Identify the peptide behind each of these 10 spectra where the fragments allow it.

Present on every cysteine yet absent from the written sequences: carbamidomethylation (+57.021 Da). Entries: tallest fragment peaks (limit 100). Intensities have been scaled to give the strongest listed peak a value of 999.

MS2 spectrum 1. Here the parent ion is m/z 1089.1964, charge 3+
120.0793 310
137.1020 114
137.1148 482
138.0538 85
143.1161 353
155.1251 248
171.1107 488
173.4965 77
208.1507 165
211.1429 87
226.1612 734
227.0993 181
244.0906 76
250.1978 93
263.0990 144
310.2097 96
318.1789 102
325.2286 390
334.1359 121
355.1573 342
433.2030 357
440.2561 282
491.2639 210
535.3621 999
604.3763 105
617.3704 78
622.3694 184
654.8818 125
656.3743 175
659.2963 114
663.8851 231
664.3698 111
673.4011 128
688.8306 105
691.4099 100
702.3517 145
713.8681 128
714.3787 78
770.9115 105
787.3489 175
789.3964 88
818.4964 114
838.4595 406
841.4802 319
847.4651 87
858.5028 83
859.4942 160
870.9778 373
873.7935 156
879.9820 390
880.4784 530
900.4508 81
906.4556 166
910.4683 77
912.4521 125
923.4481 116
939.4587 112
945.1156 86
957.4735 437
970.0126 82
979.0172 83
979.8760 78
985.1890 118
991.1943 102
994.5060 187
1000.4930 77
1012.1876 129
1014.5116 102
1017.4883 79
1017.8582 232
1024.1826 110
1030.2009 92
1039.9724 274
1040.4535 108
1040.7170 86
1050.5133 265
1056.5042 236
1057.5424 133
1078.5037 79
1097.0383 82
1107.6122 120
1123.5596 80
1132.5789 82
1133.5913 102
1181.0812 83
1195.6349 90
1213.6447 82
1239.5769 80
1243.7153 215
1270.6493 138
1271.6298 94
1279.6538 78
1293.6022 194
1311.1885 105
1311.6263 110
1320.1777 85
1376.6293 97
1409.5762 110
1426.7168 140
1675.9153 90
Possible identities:
  VAFDPEQK(+8)PLHGVLK(+8)T(ph)PTSS(ph)PASS(ph)PLVAK(+8) 0.70
  VAFDPEQK(+8)PLHGVLK(+8)T(ph)PTSS(ph)PAS(ph)SPLVAK(+8) 0.10
  VAFDPEQK(+8)PLHGVLK(+8)T(ph)PTS(ph)SPASS(ph)PLVAK(+8) 0.10
Positional isomers that this scan does not fully resolve.
Protein's organism: Homo sapiens
Labelled peaks for the leading candidate: 155.1251 -> y1 | 226.1612 -> y2 | 325.2286 -> y3 | 535.3621 -> y5 | 702.3517 -> y6 | 789.3964 -> y7 | 957.4735 -> y9 | 1409.5762 -> y13 | 171.1107 -> b2 | 318.1789 -> b3 | 433.2030 -> b4 | 659.2963 -> b6 | 787.3489 -> b7 | 923.4481 -> b8 | 1133.5913 -> b10 | 1270.6493 -> b11 | 1426.7168 -> b13 | 713.8681 -> b13 2+ | 1675.9153 -> b15 | 838.4595 -> b15 2+ | 137.1148 -> y1-H2O | 208.1507 -> y2-H2O | 211.1429 -> y4-NH3 2+ | 604.3763 -> y6-H3PO4 | 691.4099 -> y7-H3PO4 | 859.4942 -> y9-H3PO4 | 939.4587 -> y9-H2O | 1311.6263 -> y13-H3PO4 | 906.4556 -> b8-NH3 | 879.9820 -> b16-H3PO4 2+ | 979.0172 -> b18-H3PO4 2+ | 143.1161 -> a2 | 1056.5042 -> parent-H3PO4 3+ | 227.0993 -> internal PE | 250.1978 -> internal LK(+8) | 263.0990 -> internal FD | 310.2097 -> internal PLV | 334.1359 -> internal AFD | 355.1573 -> internal PEQ | 491.2639 -> internal PEQK(+8) | 617.3704 -> internal PLHGVL | 120.0793 -> Imm-F | 714.3787 -> b13 2+ isotope | 880.4784 -> b16-H3PO4 2+ isotope

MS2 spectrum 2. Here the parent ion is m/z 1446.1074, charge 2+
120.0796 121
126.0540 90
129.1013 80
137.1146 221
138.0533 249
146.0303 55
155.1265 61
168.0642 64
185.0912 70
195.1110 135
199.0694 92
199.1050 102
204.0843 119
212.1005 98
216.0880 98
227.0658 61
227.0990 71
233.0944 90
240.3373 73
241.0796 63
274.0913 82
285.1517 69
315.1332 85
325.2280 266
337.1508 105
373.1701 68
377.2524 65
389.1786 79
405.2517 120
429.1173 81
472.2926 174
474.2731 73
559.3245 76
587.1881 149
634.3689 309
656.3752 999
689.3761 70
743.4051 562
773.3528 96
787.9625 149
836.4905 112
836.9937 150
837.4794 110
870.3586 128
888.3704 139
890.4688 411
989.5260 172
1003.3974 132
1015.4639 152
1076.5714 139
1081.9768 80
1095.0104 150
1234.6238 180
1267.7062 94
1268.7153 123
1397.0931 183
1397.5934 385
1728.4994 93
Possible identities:
  SEDDSAK(+8)FDS(ph)NEEDSASVFSPSFGLK(+8) 0.95
Cleavages seen: 12 of 25
Protein's organism: Homo sapiens
Labelled peaks: 155.1265 -> y1 | 325.2280 -> y3 | 472.2926 -> y4 | 559.3245 -> y5 | 656.3752 -> y6 | 743.4051 -> y7 | 890.4688 -> y8 | 989.5260 -> y9 | 1076.5714 -> y10 | 1234.6238 -> y12 | 888.3704 -> b8 | 1003.3974 -> b9 | 137.1146 -> y1-H2O | 1095.0104 -> y20-H3PO4 2+ | 199.0694 -> b2-H2O | 429.1173 -> b4-H2O | 587.1881 -> b6-H2O | 870.3586 -> b8-H2O | 1397.0931 -> parent-H3PO4 2+ | 185.0912 -> internal SP | 389.1786 -> internal PSFG | 120.0796 -> Imm-F | 1397.5934 -> parent-H3PO4 2+ isotope

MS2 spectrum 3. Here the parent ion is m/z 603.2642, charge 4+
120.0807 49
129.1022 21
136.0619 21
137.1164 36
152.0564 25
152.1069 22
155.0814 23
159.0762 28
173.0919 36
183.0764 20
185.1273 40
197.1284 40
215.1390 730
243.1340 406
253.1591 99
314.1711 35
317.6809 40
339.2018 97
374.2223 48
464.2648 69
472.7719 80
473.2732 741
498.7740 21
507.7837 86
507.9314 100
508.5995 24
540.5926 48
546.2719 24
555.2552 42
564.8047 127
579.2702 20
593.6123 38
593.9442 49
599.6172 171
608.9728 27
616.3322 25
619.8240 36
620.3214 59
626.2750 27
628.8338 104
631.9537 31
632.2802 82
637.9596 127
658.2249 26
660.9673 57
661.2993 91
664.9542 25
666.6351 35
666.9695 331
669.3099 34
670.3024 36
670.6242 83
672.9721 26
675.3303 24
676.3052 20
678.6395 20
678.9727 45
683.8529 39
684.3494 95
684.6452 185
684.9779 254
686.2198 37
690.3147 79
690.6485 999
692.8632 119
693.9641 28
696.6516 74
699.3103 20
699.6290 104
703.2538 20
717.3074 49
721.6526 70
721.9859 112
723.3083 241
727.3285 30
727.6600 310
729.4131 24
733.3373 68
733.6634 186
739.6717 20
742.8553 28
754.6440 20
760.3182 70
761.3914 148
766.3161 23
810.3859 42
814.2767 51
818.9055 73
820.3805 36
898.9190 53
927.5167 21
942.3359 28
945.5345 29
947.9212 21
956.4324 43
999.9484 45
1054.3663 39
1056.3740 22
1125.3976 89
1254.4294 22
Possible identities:
  LEASDCDHQQNS(ph)PTLER(+10)PGR(+10) 0.99
Cleavages seen: 12 of 19
Protein's organism: Homo sapiens
Labelled peaks: 185.1273 -> y1 | 339.2018 -> y3 | 253.1591 -> y4 2+ | 317.6809 -> y5 2+ | 374.2223 -> y6 2+ | 945.5345 -> y8 | 473.2732 -> y8 2+ | 810.3859 -> y13 2+ | 540.5926 -> y13 3+ | 632.2802 -> y15 3+ | 670.6242 -> y16 3+ | 699.6290 -> y17 3+ | 723.3083 -> y18 3+ | 766.3161 -> y19 3+ | 243.1340 -> b2 | 314.1711 -> b3 | 464.2648 -> y8-H2O 2+ | 507.7837 -> y9-H3PO4 2+ | 564.8047 -> y10-H3PO4 2+ | 628.8338 -> y11-H3PO4 2+ | 669.3099 -> y11-NH3 2+ | 692.8632 -> y12-H3PO4 2+ | 733.3373 -> y12-NH3 2+ | 761.3914 -> y13-H3PO4 2+ | 818.9055 -> y14-H3PO4 2+ | 898.9190 -> y15-H3PO4 2+ | 956.4324 -> y16-H3PO4 2+ | 999.9484 -> y17-H3PO4 2+ | 215.1390 -> a2 | 155.0814 -> internal PG | 159.0762 -> internal AS

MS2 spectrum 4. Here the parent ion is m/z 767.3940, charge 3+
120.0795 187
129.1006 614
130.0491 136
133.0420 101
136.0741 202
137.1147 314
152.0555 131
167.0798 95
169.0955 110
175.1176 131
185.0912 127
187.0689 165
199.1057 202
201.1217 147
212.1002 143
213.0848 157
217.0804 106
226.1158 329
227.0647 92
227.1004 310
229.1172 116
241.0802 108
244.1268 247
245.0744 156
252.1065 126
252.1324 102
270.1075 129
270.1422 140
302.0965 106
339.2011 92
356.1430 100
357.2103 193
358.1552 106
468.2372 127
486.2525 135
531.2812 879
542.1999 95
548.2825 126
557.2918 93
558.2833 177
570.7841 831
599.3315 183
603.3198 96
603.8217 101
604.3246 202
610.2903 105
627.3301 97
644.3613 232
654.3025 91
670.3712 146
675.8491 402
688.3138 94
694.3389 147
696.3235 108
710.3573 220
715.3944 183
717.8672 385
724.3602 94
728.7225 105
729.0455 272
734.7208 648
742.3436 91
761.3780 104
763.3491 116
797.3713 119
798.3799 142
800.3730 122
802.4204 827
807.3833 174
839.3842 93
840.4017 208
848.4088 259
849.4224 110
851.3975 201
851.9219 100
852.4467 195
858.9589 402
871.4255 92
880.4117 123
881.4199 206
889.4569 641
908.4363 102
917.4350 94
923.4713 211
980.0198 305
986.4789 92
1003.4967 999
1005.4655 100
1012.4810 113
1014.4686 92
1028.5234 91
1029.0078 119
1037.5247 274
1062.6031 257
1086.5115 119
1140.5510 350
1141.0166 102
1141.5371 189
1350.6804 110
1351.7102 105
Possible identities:
  KDLELALS(ph)PIHNSSALPTTGR 0.99
Cleavages seen: 16 of 20
Protein's organism: Homo sapiens
Labelled peaks: 175.1176 -> y1 | 531.2812 -> y5 | 644.3613 -> y6 | 715.3944 -> y7 | 802.4204 -> y8 | 889.4569 -> y9 | 1003.4967 -> y10 | 1140.5510 -> y11 | 570.7841 -> y11 2+ | 627.3301 -> y12 2+ | 1350.6804 -> y13 | 675.8491 -> y13 2+ | 851.3975 -> y16 2+ | 1029.0078 -> y19 2+ | 1086.5115 -> y20 2+ | 244.1268 -> b2 | 357.2103 -> b3 | 486.2525 -> b4 | 599.3315 -> b5 | 670.3712 -> b6 | 871.4255 -> y9-H2O | 986.4789 -> y10-NH3 | 710.3573 -> y14-H3PO4 2+ | 807.3833 -> y15-NH3 2+ | 858.9589 -> y17-H3PO4 2+ | 923.4713 -> y18-H3PO4 2+ | 980.0198 -> y19-H3PO4 2+ | 1037.5247 -> y20-H3PO4 2+ | 226.1158 -> b2-H2O | 227.1004 -> b2-NH3 | 339.2011 -> b3-H2O | 468.2372 -> b4-H2O | 852.4467 -> b8-H3PO4 | 1062.6031 -> b10-H3PO4 | 734.7208 -> parent-H3PO4 3+ | 761.3780 -> parent-H2O 3+ | 199.1057 -> internal PT | 201.1217 -> internal DL-CO | 229.1172 -> internal DL | 252.1065 -> internal HN | 358.1552 -> internal DLE | 1141.5371 -> y11 isotope

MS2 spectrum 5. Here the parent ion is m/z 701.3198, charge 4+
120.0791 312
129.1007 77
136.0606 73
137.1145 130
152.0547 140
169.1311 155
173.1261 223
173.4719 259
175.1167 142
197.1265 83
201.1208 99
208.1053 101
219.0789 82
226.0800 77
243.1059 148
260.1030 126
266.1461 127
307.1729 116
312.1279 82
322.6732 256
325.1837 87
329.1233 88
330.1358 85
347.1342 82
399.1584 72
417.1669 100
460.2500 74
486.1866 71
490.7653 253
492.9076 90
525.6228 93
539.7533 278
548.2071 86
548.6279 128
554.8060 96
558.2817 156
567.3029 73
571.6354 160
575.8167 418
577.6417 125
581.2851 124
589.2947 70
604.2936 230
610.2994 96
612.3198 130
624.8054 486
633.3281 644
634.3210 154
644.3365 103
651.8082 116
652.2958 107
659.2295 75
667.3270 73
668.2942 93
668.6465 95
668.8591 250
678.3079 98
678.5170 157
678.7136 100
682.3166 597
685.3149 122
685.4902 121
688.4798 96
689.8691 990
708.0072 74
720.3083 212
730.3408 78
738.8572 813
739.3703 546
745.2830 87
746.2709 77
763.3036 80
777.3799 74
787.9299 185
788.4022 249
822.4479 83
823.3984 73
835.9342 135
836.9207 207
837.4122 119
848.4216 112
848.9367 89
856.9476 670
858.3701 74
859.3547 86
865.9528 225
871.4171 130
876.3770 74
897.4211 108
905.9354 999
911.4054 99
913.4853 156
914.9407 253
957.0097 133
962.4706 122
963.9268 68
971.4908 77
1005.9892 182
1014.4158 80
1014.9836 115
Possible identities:
  AGMSSNQSISS(ph)PVLDAVPRT(ph)PSRER 0.90
  AGMSSNQSISS(ph)PVLDAVPRTPS(ph)RER 0.05
Positional isomers that this scan does not fully resolve.
Cleavages seen: 15 of 24
Protein's organism: Homo sapiens
Labelled peaks for the leading candidate: 175.1167 -> y1 | 460.2500 -> y3 | 644.3365 -> y5 | 322.6732 -> y5 2+ | 539.7533 -> y8 2+ | 589.2947 -> y9 2+ | 624.8054 -> y10 2+ | 682.3166 -> y11 2+ | 738.8572 -> y12 2+ | 492.9076 -> y12 3+ | 788.4022 -> y13 2+ | 836.9207 -> y14 2+ | 558.2817 -> y14 3+ | 963.9268 -> y16 2+ | 260.1030 -> b3 | 347.1342 -> b4 | 548.2071 -> b6 | 763.3036 -> b8 | 876.3770 -> b9 | 490.7653 -> y8-H3PO4 2+ | 575.8167 -> y10-H3PO4 2+ | 633.3281 -> y11-H3PO4 2+ | 689.8691 -> y12-H3PO4 2+ | 730.3408 -> y12-NH3 2+ | 787.9299 -> y14-H3PO4 2+ | 871.4171 -> y15-H3PO4 2+ | 911.4054 -> y15-H2O 2+ | 914.9407 -> y16-H3PO4 2+ | 971.4908 -> y17-H3PO4 2+ | 329.1233 -> b4-H2O | 659.2295 -> b7-NH3 | 745.2830 -> b8-H2O | 746.2709 -> b8-NH3 | 858.3701 -> b9-H2O | 859.3547 -> b9-NH3 | 169.1311 -> internal PV-CO | 173.1261 -> internal SI-CO | 197.1265 -> internal PV | 201.1208 -> internal SI | 219.0789 -> internal MS | 243.1059 -> internal NQ | 312.1279 -> internal SNQ-H2O | 330.1358 -> internal SNQ | 417.1669 -> internal SSNQ | 739.3703 -> y12 2+ isotope | 837.4122 -> y14 2+ isotope

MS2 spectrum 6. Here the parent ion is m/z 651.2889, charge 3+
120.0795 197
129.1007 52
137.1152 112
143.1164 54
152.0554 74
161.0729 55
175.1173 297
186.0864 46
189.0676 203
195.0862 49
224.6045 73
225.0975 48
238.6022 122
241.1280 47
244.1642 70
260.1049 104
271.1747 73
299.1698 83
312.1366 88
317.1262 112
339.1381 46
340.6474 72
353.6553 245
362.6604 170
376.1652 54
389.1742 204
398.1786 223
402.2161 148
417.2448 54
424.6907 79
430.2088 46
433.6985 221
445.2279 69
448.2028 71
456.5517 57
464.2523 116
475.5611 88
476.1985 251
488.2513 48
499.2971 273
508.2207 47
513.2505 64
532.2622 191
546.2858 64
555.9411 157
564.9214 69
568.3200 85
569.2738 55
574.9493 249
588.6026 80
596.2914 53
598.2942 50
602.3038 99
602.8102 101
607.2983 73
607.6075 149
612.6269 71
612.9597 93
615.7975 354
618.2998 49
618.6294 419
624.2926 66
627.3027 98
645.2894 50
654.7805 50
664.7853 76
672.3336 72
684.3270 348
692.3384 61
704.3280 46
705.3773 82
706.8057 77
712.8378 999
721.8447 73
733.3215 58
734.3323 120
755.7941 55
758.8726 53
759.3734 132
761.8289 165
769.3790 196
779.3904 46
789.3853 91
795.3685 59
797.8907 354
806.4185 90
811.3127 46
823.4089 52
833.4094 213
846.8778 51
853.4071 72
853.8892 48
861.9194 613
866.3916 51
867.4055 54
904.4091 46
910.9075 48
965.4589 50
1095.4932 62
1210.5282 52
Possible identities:
  MGAGLGHGMDRVGS(ph)EIER 0.99
Cleavages seen: 11 of 17
Protein's organism: Homo sapiens
Labelled peaks: 175.1173 -> y1 | 417.2448 -> y3 | 546.2858 -> y4 | 513.2505 -> y8 2+ | 664.7853 -> y11 2+ | 733.3215 -> y12 2+ | 761.8289 -> y13 2+ | 846.8778 -> y15 2+ | 564.9214 -> y15 3+ | 588.6026 -> y16 3+ | 910.9075 -> y17 2+ | 607.6075 -> y17 3+ | 189.0676 -> b2 | 260.1049 -> b3 | 317.1262 -> b4 | 430.2088 -> b5 | 624.2926 -> b7 | 672.3336 -> y6-H3PO4 | 464.2523 -> y8-H3PO4 2+ | 615.7975 -> y11-H3PO4 2+ | 684.3270 -> y12-H3PO4 2+ | 712.8378 -> y13-H3PO4 2+ | 769.3790 -> y14-H3PO4 2+ | 797.8907 -> y15-H3PO4 2+ | 833.4094 -> y16-H3PO4 2+ | 861.9194 -> y17-H3PO4 2+ | 161.0729 -> a2 | 402.2161 -> a5 | 596.2914 -> a7 | 618.6294 -> parent-H3PO4 3+ | 645.2894 -> parent-H2O 3+ | 186.0864 -> internal GAG | 195.0862 -> internal GH | 299.1698 -> internal GAGL

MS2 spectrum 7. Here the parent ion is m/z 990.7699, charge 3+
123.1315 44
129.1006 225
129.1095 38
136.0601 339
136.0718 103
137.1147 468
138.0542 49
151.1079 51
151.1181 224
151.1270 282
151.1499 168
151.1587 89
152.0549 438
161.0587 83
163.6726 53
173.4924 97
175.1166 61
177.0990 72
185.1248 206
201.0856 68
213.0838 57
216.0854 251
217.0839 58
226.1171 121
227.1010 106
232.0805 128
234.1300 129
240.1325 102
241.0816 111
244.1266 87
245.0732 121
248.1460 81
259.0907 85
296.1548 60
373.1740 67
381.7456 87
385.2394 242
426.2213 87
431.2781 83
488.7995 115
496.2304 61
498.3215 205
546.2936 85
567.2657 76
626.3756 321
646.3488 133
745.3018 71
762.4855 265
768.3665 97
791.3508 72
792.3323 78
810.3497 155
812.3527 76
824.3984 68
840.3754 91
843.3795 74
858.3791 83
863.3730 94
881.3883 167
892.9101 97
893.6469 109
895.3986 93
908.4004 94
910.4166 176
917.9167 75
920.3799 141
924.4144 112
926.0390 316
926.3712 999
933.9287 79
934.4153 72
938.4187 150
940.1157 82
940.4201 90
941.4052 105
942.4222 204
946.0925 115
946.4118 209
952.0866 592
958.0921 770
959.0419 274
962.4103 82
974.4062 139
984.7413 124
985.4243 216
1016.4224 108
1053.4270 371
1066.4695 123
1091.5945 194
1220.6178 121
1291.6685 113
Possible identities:
  ER(+10)EAANEAGDSS(ph)QDEAEDDVK(+8)QITVR(+10) 0.60
  ER(+10)EAANEAGDS(ph)SQDEAEDDVK(+8)QITVR(+10) 0.40
Positional isomers that this scan does not fully resolve.
Protein's organism: Homo sapiens
Labelled peaks for the leading candidate: 185.1248 -> y1 | 385.2394 -> y3 | 498.3215 -> y4 | 626.3756 -> y5 | 762.4855 -> y6 | 381.7456 -> y6 2+ | 431.2781 -> y7 2+ | 488.7995 -> y8 2+ | 1091.5945 -> y9 | 546.2936 -> y9 2+ | 1220.6178 -> y10 | 1291.6685 -> y11 | 646.3488 -> y11 2+ | 768.3665 -> y13 2+ | 296.1548 -> b2 | 496.2304 -> b4 | 567.2657 -> b5 | 810.3497 -> b7 | 881.3883 -> b8 | 938.4187 -> b9 | 1053.4270 -> b10 | 910.4166 -> y16-H3PO4 2+ | 792.3323 -> b7-H2O | 863.3730 -> b8-H2O | 920.3799 -> b9-H2O | 958.0921 -> parent-H3PO4 3+ | 984.7413 -> parent-H2O 3+

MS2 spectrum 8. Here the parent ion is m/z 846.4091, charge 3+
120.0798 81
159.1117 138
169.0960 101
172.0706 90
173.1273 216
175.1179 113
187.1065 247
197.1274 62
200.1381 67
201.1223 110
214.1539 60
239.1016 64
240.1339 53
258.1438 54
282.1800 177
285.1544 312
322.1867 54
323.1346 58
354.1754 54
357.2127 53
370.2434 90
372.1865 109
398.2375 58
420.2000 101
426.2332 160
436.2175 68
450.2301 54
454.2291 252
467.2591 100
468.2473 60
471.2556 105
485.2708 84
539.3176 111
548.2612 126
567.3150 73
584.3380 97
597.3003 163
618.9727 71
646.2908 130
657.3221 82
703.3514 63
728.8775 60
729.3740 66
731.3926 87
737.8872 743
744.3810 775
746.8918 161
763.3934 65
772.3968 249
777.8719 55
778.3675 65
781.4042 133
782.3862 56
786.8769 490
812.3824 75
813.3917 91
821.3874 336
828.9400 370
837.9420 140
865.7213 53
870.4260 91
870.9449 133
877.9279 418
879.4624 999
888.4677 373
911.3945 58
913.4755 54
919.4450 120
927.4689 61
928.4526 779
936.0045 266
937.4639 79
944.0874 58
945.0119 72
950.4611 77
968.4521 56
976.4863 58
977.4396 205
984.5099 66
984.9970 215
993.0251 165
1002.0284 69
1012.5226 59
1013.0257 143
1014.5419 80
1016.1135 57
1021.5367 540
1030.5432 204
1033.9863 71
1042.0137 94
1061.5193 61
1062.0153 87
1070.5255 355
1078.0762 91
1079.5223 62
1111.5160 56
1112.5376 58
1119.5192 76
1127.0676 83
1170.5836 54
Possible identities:
  VSIGNITLS(ph)PAISRHS(ph)PVQMNR 0.95
Cleavages seen: 12 of 21
Protein's organism: Homo sapiens
Labelled peaks: 175.1179 -> y1 | 420.2000 -> y3 | 548.2612 -> y4 | 744.3810 -> y6 | 911.3945 -> y7 | 646.2908 -> y10 2+ | 786.8769 -> y13 2+ | 977.4396 -> y16 2+ | 1033.9863 -> y17 2+ | 1119.5192 -> y19 2+ | 187.1065 -> b2 | 357.2127 -> b4 | 471.2556 -> b5 | 584.3380 -> b6 | 813.3917 -> y7-H3PO4 | 950.4611 -> y8-H3PO4 | 597.3003 -> y10-H3PO4 2+ | 737.8872 -> y13-H3PO4 2+ | 777.8719 -> y13-H2O 2+ | 778.3675 -> y13-NH3 2+ | 821.3874 -> y14-H3PO4 2+ | 877.9279 -> y15-H3PO4 2+ | 928.4526 -> y16-H3PO4 2+ | 984.9970 -> y17-H3PO4 2+ | 1042.0137 -> y18-H3PO4 2+ | 1070.5255 -> y19-H3PO4 2+ | 1127.0676 -> y20-H3PO4 2+ | 1170.5836 -> y21-H3PO4 2+ | 169.0960 -> b2-H2O | 282.1800 -> b3-H2O | 454.2291 -> b5-NH3 | 567.3150 -> b6-NH3 | 159.1117 -> a2 | 172.0706 -> internal GN | 173.1273 -> internal SI-CO | 197.1274 -> internal PV | 201.1223 -> internal SI | 240.1339 -> internal SIG-H2O | 258.1438 -> internal SIG | 285.1544 -> internal IGN | 372.1865 -> internal SIGN | 398.2375 -> internal IGNI

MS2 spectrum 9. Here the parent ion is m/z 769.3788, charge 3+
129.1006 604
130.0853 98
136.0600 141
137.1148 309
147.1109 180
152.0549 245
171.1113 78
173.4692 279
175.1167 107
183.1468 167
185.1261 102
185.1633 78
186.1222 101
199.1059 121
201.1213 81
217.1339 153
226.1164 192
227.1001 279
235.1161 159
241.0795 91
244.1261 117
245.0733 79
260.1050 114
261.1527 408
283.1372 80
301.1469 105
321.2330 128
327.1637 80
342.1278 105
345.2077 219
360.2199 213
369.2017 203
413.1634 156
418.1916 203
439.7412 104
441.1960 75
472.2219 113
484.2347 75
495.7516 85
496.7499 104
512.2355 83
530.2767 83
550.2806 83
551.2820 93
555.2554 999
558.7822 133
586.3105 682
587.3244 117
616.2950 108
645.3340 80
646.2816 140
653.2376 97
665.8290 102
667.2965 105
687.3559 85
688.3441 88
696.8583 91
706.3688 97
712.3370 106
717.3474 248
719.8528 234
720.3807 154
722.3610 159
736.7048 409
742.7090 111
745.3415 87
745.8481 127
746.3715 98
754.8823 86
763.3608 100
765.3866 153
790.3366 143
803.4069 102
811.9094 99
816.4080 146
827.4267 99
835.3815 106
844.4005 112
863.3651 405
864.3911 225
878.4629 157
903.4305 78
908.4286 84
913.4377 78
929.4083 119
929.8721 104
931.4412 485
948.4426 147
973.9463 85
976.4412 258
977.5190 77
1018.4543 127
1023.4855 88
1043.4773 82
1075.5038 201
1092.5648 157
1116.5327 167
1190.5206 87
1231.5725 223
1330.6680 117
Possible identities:
  NRSNT(ph)PILVDGKDVMPEVNK 0.90
  NRS(ph)NTPILVDGKDVMPEVNK 0.05
Positional isomers that this scan does not fully resolve.
Cleavages seen: 15 of 19
Protein's organism: Homo sapiens
Labelled peaks for the leading candidate: 147.1109 -> y1 | 261.1527 -> y2 | 360.2199 -> y3 | 586.3105 -> y5 | 717.3474 -> y6 | 816.4080 -> y7 | 931.4412 -> y8 | 530.2767 -> y9 2+ | 1116.5327 -> y10 | 558.7822 -> y10 2+ | 1231.5725 -> y11 | 616.2950 -> y11 2+ | 1330.6680 -> y12 | 665.8290 -> y12 2+ | 722.3610 -> y13 2+ | 827.4267 -> y15 2+ | 1018.4543 -> y18 2+ | 472.2219 -> b4 | 653.2376 -> b5 | 863.3651 -> b7 | 976.4412 -> b8 | 1075.5038 -> b9 | 1190.5206 -> b10 | 688.3441 -> b12 2+ | 745.8481 -> b13 2+ | 973.9463 -> b17 2+ | 1023.4855 -> b18 2+ | 129.1006 -> y1-H2O | 130.0853 -> y1-NH3 | 244.1261 -> y2-NH3 | 913.4377 -> y8-H2O | 550.2806 -> y10-NH3 2+ | 555.2554 -> b5-H3PO4 | 765.3866 -> b7-H3PO4 | 878.4629 -> b8-H3PO4 | 439.7412 -> b8-H3PO4 2+ | 977.5190 -> b9-H3PO4 | 1092.5648 -> b10-H3PO4 | 696.8583 -> b13-H3PO4 2+ | 746.3715 -> b14-H3PO4 2+ | 811.9094 -> b15-H3PO4 2+ | 835.3815 -> a7 | 948.4426 -> a8 | 736.7048 -> parent-H3PO4 3+ | 763.3608 -> parent-H2O 3+ | 186.1222 -> internal GK | 199.1059 -> internal PE-CO | 227.1001 -> internal PE | 301.1469 -> internal DGK

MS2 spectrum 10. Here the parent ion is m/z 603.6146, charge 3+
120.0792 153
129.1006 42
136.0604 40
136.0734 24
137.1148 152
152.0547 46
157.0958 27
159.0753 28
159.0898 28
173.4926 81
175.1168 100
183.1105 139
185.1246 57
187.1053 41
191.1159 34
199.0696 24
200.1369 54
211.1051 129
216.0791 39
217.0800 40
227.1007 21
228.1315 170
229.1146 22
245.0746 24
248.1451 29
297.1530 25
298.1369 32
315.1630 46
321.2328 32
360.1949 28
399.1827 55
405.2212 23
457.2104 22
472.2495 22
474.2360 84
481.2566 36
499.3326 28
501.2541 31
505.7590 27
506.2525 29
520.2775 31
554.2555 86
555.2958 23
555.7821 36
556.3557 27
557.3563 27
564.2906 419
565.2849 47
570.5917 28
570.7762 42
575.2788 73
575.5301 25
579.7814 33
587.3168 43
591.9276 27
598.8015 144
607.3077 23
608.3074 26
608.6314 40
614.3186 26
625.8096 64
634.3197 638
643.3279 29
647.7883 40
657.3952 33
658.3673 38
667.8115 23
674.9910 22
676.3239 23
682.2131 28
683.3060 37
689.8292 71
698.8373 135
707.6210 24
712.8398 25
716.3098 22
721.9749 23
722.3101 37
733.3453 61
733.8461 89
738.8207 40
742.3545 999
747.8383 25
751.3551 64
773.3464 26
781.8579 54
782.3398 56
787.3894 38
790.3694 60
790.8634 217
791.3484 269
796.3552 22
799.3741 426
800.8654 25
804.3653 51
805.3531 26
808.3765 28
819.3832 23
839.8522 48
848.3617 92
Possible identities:
  LNSEAS(ph)PSREAINGQR 0.98
Cleavages seen: 13 of 15
Protein's organism: Homo sapiens
Labelled peaks: 175.1168 -> y1 | 360.1949 -> y3 | 474.2360 -> y4 | 587.3168 -> y5 | 658.3673 -> y6 | 787.3894 -> y7 | 472.2495 -> y8 2+ | 564.2906 -> y10 2+ | 647.7883 -> y11 2+ | 683.3060 -> y12 2+ | 747.8383 -> y13 2+ | 791.3484 -> y14 2+ | 848.3617 -> y15 2+ | 228.1315 -> b2 | 315.1630 -> b3 | 457.2104 -> y4-NH3 | 229.1146 -> y4-NH3 2+ | 555.2958 -> y10-H2O 2+ | 555.7821 -> y10-NH3 2+ | 598.8015 -> y11-H3PO4 2+ | 634.3197 -> y12-H3PO4 2+ | 698.8373 -> y13-H3PO4 2+ | 738.8207 -> y13-H2O 2+ | 742.3545 -> y14-H3PO4 2+ | 782.3398 -> y14-H2O 2+ | 799.3741 -> y15-H3PO4 2+ | 839.8522 -> y15-NH3 2+ | 211.1051 -> b2-NH3 | 297.1530 -> b3-H2O | 298.1369 -> b3-NH3 | 676.3239 -> b13-H3PO4 2+ | 716.3098 -> b13-H2O 2+ | 200.1369 -> a2 | 185.1246 -> internal AI | 199.0696 -> internal SE-H2O | 217.0800 -> internal SE

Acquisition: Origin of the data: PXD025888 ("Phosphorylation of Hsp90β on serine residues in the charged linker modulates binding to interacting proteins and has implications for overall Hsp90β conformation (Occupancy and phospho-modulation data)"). This one is from Homo sapiens. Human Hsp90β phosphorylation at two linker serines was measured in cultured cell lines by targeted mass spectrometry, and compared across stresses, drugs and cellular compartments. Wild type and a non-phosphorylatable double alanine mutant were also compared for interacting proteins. Instrument for these spectra: Orbitrap Fusion.